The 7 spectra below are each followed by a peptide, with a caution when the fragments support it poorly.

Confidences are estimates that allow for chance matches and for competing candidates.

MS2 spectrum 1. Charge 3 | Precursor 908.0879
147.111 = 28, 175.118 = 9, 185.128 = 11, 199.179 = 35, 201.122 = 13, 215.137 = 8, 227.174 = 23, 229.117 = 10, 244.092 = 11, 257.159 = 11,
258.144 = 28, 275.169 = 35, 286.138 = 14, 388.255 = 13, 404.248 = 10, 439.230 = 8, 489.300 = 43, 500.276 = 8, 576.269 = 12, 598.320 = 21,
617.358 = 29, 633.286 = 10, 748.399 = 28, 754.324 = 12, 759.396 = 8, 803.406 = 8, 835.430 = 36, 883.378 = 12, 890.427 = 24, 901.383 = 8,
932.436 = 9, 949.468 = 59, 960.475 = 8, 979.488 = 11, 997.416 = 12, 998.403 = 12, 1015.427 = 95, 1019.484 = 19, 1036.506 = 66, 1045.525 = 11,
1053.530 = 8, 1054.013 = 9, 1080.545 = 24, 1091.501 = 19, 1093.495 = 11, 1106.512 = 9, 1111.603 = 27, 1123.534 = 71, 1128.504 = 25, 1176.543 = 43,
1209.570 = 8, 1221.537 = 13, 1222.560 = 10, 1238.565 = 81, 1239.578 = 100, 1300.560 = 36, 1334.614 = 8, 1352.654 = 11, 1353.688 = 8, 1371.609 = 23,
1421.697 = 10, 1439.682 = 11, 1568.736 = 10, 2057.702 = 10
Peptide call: LLED[Dehydrated]GEDFNLGDALDSSNSMQTIQK
Match confidence: 0.25
Not ruled out: LLEDGED[Dehydrated]FNLGDALDSSNSMQTIQK (0.25); LLE[Dehydrated]DGEDFNLGDALDSSNSMQTIQK (0.20); LLEDGE[Dehydrated]DFNLGDALDSSNSMQTIQK (0.20)
Localization is not certain.
Species: Homo sapiens
Annotation, taking the likeliest candidate:
147.11	y1+
275.17	y2+
388.26	y3+
489.30	y4+
617.36	y5+
748.40	y6+
835.43	y7+
949.47	y8+
1036.51	y9+
1123.53	y10+
1238.57	y11+
227.17	b2+
754.32	b7+
901.38	b8+
1015.43	b9+
1128.50	b10+
1300.56	b12+
1371.61	b13+
257.16	y2-H2O+
258.14	y2-NH3+
932.44	y8-NH3+
1019.48	y9-NH3+
1106.51	y10-NH3+
1221.54	y11-NH3+
1334.61	y12-NH3+
883.38	b8-H2O+
997.42	b9-H2O+
998.40	b9-NH3+
199.18	a2+
185.13	int. AL
201.12	int. LD-CO
215.14	int. TI
229.12	int. LD
244.09	int. GDA
286.14	int. LGD
1239.58	y11+ iso1

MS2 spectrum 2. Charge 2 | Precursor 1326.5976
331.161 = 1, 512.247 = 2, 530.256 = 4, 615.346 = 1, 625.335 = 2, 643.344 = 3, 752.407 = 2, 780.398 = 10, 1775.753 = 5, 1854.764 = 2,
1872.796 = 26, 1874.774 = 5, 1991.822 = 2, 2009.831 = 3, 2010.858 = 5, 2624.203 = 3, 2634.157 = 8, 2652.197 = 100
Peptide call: TSAAQAIHPGCGFLSE[Dehydrated]NM[Oxidation]EFAELCK
Match confidence: 0.10
Not ruled out: TSAAQAIHPGCGFLSENM[Oxidation]E[Dehydrated]FAELCK (0.10); TSAAQAIHPGCGFLSENM[Oxidation]EFAE[Dehydrated]LCK (0.10); TSAAQAIHPGCGFLS[Dehydrated]ENM[Oxidation]EFAELCK (0.10); other (0.60)
Localization is not certain.
Annotation, taking the likeliest candidate:
1775.75	y16+
1872.80	y17+
2009.83	y18+
331.16	b4+
530.26	b6+
643.34	b7+
780.40	b8+
1854.76	y17-H2O+
1991.82	y18-H2O+
512.25	b6-H2O+
625.34	b7-H2O+
615.35	a7+
752.41	a8+
2652.20	parent+

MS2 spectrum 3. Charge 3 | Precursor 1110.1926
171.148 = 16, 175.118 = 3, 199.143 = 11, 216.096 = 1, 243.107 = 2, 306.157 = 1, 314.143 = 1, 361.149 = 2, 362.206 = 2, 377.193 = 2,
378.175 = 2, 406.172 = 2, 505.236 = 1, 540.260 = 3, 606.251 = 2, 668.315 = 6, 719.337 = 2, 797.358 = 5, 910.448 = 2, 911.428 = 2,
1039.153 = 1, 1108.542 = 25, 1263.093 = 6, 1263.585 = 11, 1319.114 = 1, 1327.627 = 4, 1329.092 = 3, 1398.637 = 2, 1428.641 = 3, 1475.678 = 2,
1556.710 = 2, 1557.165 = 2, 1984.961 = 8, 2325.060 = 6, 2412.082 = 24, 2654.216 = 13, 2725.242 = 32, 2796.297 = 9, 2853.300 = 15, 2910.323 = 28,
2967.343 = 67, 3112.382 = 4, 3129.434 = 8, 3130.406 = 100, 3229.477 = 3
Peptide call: VVYGGGAAEISCALAVSQEADKCP[Oxidation]T[Dehydrated]LEQYAMR
Match confidence: 0.40
Not ruled out: other (0.60)
Annotation:
175.12	y1+
306.16	y2+
377.19	y3+
540.26	y4+
668.32	y5+
797.36	y6+
910.45	y7+
2325.06	y21+
2412.08	y22+
1263.09	y23++
2654.22	y24+
2725.24	y25+
2796.30	y26+
1398.64	y26++
2853.30	y27+
2910.32	y28+
2967.34	y29+
3130.41	y30+
3229.48	y31+
199.14	b2+
362.21	b3+
1475.68	y29-NH3++
3112.38	y30-H2O+
1556.71	y30-H2O++
171.15	a2+
216.10	int. SQ
243.11	int. GGGA
1263.59	y23++ iso1

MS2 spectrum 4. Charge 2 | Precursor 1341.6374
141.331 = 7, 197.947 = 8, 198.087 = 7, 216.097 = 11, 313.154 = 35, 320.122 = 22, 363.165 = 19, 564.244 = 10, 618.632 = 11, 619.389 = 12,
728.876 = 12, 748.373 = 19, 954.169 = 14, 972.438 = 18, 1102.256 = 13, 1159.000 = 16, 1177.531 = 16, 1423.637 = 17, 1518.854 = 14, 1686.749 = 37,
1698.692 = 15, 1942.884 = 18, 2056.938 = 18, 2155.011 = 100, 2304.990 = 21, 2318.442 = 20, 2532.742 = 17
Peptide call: FDGMLLAMAQQHEGGVQELVNTFF
Match confidence: 0.90
Modified residues: none
Monoisotopic mass: 2681.2618 Da
Precursor mass error: -0.6 ppm
Species: Homo sapiens
Residues whose order the peaks leave open: F1-G3, M4-L5, L6-A7, M8-E18, L19-V20, N21-T22
Annotation:
313.15	y2+
320.12	b3+
564.24	b5+
748.37	b7+
1942.88	b18+
2155.01	b20+
363.17	int. NTF

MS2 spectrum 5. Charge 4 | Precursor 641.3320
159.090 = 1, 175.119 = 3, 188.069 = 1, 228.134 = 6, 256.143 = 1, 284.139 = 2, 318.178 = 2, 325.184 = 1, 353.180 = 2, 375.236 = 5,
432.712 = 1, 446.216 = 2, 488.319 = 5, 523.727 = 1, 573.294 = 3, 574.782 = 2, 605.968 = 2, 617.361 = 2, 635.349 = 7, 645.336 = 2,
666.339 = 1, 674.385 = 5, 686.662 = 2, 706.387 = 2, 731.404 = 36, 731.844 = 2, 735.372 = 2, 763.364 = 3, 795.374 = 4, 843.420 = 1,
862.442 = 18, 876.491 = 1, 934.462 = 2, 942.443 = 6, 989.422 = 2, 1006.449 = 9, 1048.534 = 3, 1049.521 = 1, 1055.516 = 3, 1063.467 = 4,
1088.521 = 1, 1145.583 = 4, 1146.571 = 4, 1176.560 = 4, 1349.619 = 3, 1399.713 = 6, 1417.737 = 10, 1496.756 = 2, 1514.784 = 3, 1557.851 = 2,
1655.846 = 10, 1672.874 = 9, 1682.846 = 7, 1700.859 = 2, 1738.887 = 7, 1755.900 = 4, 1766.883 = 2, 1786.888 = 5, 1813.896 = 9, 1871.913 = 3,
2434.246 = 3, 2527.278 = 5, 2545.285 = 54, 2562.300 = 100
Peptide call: QGALLLEQDGIIKPWMGGEISLR plus a calcium ion in place of two protons (+37.947 Da), site not determined
Match confidence: 0.90
Species: Escherichia coli
Annotation:
175.12	y1+
375.24	y3+
488.32	y4+
617.36	y5+
674.39	y6+
731.40	y7+
862.44	y8+
1048.53	y9+
1145.58	y10+
573.29	y10++
2434.25	y22+
763.36	b7+
1006.45	b9+
1063.47	b10+
1176.56	b11+
1417.74	b13+
1514.78	b14+
1700.86	b15+
353.18	b4-NH3+
989.42	b9-NH3+
1399.71	b13-H2O+
1496.76	b14-H2O+
1682.85	b15-H2O+
1813.90	b16-H2O+
1871.91	b17-NH3+
735.37	a7+
1672.87	a15+
2562.30	parent+
159.09	immonium W

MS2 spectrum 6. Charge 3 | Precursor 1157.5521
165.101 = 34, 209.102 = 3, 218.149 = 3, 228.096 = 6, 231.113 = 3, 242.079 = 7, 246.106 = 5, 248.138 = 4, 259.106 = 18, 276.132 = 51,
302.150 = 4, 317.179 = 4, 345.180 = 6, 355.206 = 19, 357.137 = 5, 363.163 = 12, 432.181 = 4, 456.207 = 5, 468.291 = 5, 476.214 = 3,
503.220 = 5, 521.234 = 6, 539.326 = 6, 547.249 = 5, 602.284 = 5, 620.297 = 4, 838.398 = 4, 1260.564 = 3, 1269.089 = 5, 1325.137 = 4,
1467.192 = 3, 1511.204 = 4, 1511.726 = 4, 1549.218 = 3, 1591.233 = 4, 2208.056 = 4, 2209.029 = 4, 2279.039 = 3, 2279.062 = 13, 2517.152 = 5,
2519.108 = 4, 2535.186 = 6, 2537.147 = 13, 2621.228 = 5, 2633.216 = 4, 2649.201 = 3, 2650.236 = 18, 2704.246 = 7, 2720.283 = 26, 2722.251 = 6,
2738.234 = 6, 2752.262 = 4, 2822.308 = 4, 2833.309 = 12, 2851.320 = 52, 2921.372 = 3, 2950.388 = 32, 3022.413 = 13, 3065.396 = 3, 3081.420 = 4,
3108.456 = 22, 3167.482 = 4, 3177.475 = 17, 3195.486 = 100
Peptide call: FQSSAVM[Oxidation]ALQEACE[Dehydrated]AYLVGLFEDTNLCAIHAK
Match confidence: 0.10
Not ruled out: FQSSAVM[Oxidation]ALQEACEAYLVGLFED[Dehydrated]TNLCAIHAK (0.10); FQSSAVM[Oxidation]ALQE[Dehydrated]ACEAYLVGLFEDTNLCAIHAK (0.10); FQSSAVM[Oxidation]ALQEACEAYLVGLFE[Dehydrated]DTNLCAIHAK (0.05); other (0.65)
Localization is not certain.
Annotation, taking the likeliest candidate:
218.15	y2+
355.21	y3+
468.29	y4+
539.33	y5+
2851.32	y26+
2950.39	y27+
1511.20	y28++
3108.46	y29+
3195.49	y30+
276.13	b2+
363.16	b3+
521.23	b5+
620.30	b6+
2833.31	y26-H2O+
1467.19	y27-NH3++
3177.48	y30-H2O+
259.11	b2-NH3+
432.18	b4-H2O+
503.22	b5-H2O+
602.28	b6-H2O+
248.14	a2+
209.10	int. HA
228.10	int. SSA-H2O
246.11	int. SSA

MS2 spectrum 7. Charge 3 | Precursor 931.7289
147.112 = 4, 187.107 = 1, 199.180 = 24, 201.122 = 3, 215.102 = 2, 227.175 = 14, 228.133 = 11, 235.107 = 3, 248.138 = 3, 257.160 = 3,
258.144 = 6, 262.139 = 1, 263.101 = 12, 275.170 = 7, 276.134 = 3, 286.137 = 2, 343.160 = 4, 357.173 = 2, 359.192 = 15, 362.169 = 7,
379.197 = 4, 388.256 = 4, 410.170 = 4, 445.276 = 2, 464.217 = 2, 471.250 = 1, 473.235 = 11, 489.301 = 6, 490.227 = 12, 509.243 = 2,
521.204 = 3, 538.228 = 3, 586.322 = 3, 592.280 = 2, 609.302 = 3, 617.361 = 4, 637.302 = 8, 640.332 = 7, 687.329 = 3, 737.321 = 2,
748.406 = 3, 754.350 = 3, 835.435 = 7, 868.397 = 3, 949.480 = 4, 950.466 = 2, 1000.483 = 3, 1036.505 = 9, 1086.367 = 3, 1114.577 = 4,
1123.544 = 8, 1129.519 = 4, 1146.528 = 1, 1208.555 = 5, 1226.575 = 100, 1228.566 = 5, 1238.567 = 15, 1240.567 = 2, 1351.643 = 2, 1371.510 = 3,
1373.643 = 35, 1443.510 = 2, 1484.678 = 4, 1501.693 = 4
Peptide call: LLEDGEDFNLGDALDSSNSMQTIQK with an iron(III) ion in place of three protons (+52.911 Da) (unlocalised)
Match confidence: 0.90
Species: Homo sapiens
Annotation:
147.11	y1+
275.17	y2+
388.26	y3+
489.30	y4+
617.36	y5+
748.41	y6+
835.44	y7+
949.48	y8+
1036.51	y9+
1123.54	y10+
1238.57	y11+
1351.64	y12+
227.18	b2+
471.25	b4+
1086.37	b9+
1371.51	b12+
257.16	y2-H2O+
258.14	y2-NH3+
199.18	a2+
286.14	int. LGD
490.23	int. DFNL

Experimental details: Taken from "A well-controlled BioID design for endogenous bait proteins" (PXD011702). Material from Homo sapiens was analysed. Protein cleavage by trypsin. Data were collected on Q Exactive. Multiply charged fragments may be listed at their singly charged m/z, since the data were charge-deconvoluted.